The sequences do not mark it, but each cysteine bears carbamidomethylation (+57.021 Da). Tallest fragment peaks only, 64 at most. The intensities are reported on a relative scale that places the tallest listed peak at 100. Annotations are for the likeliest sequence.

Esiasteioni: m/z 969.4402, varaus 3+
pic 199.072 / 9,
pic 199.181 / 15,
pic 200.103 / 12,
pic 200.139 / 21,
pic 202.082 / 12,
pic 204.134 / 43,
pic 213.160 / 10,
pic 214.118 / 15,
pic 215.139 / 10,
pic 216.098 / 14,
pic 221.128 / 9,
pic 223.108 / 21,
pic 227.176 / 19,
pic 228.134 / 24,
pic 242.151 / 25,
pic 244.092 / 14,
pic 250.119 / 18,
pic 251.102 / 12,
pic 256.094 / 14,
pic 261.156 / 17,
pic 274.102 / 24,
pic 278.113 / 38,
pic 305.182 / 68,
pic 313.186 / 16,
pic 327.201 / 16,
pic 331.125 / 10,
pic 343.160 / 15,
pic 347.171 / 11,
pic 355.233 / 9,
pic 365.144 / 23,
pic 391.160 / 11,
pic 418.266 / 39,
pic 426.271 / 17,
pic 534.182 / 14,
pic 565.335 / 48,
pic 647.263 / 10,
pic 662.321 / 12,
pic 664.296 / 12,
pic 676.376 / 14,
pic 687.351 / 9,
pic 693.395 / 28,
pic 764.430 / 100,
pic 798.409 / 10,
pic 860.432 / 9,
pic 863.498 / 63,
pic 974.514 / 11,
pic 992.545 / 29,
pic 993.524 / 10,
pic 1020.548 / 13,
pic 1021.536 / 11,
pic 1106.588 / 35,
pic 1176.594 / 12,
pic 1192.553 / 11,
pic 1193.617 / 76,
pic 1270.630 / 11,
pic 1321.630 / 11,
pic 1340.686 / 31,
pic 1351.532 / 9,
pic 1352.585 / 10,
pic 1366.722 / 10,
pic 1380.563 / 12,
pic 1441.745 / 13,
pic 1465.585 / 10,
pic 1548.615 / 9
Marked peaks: y2 +GK = 204.134; y3 +T = 305.182; y4 +L = 418.266; y5 +F = 565.335; y6 +Q = 693.395; y7 +A = 764.430; y8 +V = 863.498; y9 +E = 992.545; y10 +N = 1106.588; y11 +S = 1193.617; y12 +F = 1340.686; y13 +T = 1441.745; b3 +GES = 274.102; b6 +YNL = 664.296; b11 = 1351.532; b12 +N = 1465.585; y11-17 = 1176.594; b3-18 = 256.094; b5-17 = 534.182; b6-17 = 647.263; b13-18 = 1548.615; int. AQ = 200.103; int. NL-28 = 200.139; int. SN = 202.082; int. LT = 215.139; int. NT = 216.098; int. SY-28 = 223.108; int. NL = 228.134; int. NE = 244.092; int. YN-28 = 250.119; int. SY = 251.102; int. YN = 278.113; int. SNE = 331.125; int. NEV = 343.160; int. AQF = 347.171; int. SYN = 365.144
Suggested sequence: GESYNLFEHNCNTFSNEVAQFLTGK
Conf.: high
Mods: only the fixed ones
Theoretical neutral mass: 2905.2977 Da
Error: +0.4 ppm
Share of listed intensity explained: 73%
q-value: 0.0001
Protein match: palmitoyl-protein hydrolase (DESI1, A0A674HIB4)
Residues: 160-184
Measured neutral mass: 2905.299 Da

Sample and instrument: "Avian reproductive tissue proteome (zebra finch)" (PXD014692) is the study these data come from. Sample origin: Taeniopygia guttata. Protein digestion was performed with trypsin. Instrument: Q Exactive; fragmentation: HCD.